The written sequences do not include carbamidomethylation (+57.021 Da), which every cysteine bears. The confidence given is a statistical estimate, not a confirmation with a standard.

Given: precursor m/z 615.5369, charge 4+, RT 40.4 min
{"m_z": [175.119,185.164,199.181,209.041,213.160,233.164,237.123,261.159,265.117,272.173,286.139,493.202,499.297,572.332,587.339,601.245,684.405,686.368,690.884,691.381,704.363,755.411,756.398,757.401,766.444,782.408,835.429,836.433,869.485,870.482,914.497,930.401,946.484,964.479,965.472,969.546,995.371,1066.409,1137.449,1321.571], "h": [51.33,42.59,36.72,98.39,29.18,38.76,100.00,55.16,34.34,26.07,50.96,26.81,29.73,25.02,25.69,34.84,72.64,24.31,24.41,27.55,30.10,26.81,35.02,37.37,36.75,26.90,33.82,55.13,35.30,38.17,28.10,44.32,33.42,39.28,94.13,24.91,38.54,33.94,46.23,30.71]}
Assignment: LGDMALETGHLALAASCFHECR, probability 0.90
Calculated monoisotopic mass: 2458.1192 Da
Share of listed intensity explained: 18%
Backbone bonds with an ion: 7 of 21
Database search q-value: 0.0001
Protein match: Beta'-coat protein (TGGT1_235020, S7UVW7)
Position in protein: 735-756
Observed mass: 2458.118 Da
Order taken from the database: L1-D3, M4-L11, A12-L13, S16-F18, H19-C21
Fragment ions: 175.119: y1, 601.245: y4, 995.371: y7, 1066.409: y8, 1137.449: y9, 1321.571: y11, 286.139: b3

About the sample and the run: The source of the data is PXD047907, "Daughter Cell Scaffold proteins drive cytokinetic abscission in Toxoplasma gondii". The sample was prepared from Toxoplasma gondii GT1. The study characterises Daughter Cell Scaffold proteins (DCS1, DCS2, PP2A-B2/DCS3) needed for cytokinetic abscission in Toxoplasma gondii tachyzoites. HA-tagged auxin-degradable strains and the parental Tir1 strain were used in anti-HA co-immunoprecipitations, with input and bound fractions analysed by mass spectrometry to find interacting partners. Tachyzoite lysates immunoprecipitated with anti-HA (Protein A beads); inputs urea/trypsin digested, IPs digested with iST kit (Trypsin/LysC); nanoLC C18 90 min gradient on Q Exactive HF, DDA top20 HCD. Conditions of this sample: material: tachyzoites. Protein cleavage by trypsin.